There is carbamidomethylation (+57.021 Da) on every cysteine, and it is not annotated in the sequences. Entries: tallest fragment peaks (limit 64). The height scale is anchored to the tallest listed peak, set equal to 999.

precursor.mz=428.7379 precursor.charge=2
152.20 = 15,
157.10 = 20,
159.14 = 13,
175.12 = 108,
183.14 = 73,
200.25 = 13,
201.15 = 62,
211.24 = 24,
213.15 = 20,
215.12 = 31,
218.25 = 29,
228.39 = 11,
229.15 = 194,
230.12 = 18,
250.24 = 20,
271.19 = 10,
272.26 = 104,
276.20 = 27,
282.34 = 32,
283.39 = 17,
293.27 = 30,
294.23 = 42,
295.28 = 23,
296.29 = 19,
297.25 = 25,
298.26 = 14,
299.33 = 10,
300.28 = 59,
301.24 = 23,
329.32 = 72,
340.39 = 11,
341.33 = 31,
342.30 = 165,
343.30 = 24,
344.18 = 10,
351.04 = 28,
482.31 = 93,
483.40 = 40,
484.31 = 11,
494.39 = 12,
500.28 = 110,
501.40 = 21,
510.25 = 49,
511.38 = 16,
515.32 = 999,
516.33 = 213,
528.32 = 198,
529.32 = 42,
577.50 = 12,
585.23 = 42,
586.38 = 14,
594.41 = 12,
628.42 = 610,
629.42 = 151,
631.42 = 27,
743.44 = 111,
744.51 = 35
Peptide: LDIWGPR
Est. probability: 95%
Close rivals: LDLWGPR, probability 5%
The I/L forms fit the peaks equally well.
Theoretical neutral mass: 855.4603 Da; Explained intensity: 79%; Cleavages seen: 6 of 6; Precursor neutral mass: 855.461 Da; Stretches of unproven order: none
What each peak is, assuming the first:
  157.10 y(1)-H2O
  175.12 y(1)
  201.15 a(2)
  211.24 b(2)-H2O
  229.15 b(2)
  272.26 y(2)
  329.32 y(3)
  342.30 b(3)
  500.28 a(4)
  510.25 b(4)-H2O
  511.38 b(4)-H2O isotope
  515.32 y(4)
  516.33 y(4) isotope
  528.32 b(4)
  529.32 b(4) isotope
  585.23 b(5)
  586.38 b(5) isotope
  628.42 y(5)
  629.42 y(5) isotope
  743.44 y(6)
  744.51 y(6) isotope

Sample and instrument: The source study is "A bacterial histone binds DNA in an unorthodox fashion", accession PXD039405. The sample: organism: Bdellovibrio bacteriovorus; material: cells; extract: sucrose gradient top fraction (soluble cytosolic proteins); method: LTQ Orbitrap Velos, CID, 120 min stepped gradient. The protease here was trypsin. The peptide ions were fragmented by CID. The fragment scans are low resolution (about ±0.5 m/z).